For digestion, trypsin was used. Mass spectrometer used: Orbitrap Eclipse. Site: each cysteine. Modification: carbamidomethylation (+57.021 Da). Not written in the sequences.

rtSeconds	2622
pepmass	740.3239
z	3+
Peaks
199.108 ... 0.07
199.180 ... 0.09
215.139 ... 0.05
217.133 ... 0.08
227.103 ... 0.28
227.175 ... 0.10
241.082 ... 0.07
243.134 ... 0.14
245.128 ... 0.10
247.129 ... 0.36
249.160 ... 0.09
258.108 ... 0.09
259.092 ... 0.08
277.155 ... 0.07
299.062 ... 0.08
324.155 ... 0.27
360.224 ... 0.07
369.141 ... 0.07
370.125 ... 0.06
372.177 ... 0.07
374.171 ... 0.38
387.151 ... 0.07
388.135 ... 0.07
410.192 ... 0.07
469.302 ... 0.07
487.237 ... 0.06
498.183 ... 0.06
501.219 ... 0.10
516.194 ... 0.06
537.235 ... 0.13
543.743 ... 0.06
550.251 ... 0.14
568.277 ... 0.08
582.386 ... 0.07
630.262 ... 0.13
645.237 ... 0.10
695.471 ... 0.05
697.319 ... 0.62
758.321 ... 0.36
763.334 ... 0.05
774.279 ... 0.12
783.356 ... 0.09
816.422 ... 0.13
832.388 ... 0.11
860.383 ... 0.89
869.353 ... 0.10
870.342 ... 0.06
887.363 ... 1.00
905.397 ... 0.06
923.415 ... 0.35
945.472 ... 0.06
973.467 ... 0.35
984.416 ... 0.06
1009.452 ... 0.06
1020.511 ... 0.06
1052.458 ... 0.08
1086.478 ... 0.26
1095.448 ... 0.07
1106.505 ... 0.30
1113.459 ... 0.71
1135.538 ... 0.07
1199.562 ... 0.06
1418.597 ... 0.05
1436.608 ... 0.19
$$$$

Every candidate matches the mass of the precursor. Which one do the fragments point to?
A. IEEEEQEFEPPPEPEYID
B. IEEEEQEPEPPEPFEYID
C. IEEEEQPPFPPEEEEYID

Which one? B, IEEEEQEPEPPEPFEYID.

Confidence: very strong
Peaks accounted for:
215.14	a(2)
243.13	b(2)
247.13	y(2)
324.16	int PEP
369.14	int EEQ-H2O
370.13	int EEE-H2O
372.18	b(3)
374.17	int EPF
387.15	int EEQ
388.14	int EEE
410.19	y(3)
501.22	b(4)
516.19	int EEEQ
537.24	int PFEY
550.25	int PEPPE
568.28	int PPEPF
630.26	b(5)
697.32	int PPEPFE
758.32	b(6)
763.33	int PEPFEY
783.36	y(6)
869.35	b(7)-H2O
870.34	b(7)-NH3
887.36	b(7)
984.42	b(8)
1009.45	y(8)
1095.45	b(9)-H2O
1106.51	y(9)
1113.46	b(9)
1418.60	b(12)-H2O
1436.61	b(12)